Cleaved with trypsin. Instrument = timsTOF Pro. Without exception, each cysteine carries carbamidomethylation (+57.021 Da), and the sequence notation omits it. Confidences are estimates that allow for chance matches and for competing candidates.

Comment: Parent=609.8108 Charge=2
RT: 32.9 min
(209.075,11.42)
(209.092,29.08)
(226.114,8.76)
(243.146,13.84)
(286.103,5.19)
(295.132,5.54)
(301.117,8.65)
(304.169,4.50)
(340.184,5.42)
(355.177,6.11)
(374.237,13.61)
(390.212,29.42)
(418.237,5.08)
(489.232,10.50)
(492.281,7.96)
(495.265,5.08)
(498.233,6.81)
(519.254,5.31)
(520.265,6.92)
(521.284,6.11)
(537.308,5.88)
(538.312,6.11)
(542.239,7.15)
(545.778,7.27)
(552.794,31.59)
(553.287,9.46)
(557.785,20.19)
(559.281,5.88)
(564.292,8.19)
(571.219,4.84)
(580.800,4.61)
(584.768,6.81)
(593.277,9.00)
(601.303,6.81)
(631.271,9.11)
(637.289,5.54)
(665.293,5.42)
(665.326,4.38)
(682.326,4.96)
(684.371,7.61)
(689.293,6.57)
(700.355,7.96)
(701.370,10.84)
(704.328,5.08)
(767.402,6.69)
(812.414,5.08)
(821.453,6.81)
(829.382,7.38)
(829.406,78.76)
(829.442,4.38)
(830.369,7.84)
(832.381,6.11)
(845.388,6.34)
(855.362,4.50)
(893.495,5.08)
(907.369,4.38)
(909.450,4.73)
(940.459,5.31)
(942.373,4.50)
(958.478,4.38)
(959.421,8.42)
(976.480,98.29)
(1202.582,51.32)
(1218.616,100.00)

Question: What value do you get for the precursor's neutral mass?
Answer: Computed: 1217.607 Da. Method: (m/z − 1.00728) × 2.

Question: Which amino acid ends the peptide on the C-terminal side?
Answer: Lysine (K).

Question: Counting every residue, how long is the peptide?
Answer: Number of residues: 9.

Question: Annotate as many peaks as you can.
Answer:
374.237  y3+ +NIK
537.308  y4+ +Y
700.355  y5+ +Y
829.406  y6+ +E
976.480  y7+ +F
552.794  y8++ +K
243.146  b2+ +NK
390.212  b3+ +F
519.254  b4+ +E
682.326  b5+ +Y
845.388  b6+ +Y
959.421  b7+ +N
958.478  y7-H2O+
226.114  b2-NH3+
665.293  b5-NH3+
601.303  prec-NH3++
1218.616  prec+

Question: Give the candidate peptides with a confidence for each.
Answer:
1) NKFEYYNIK (99%)

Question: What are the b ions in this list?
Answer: b2, b3, b4, b5, b6 and b7.

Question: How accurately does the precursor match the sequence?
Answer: Against the calculated m/z of 609.8113, the error is -0.8 ppm.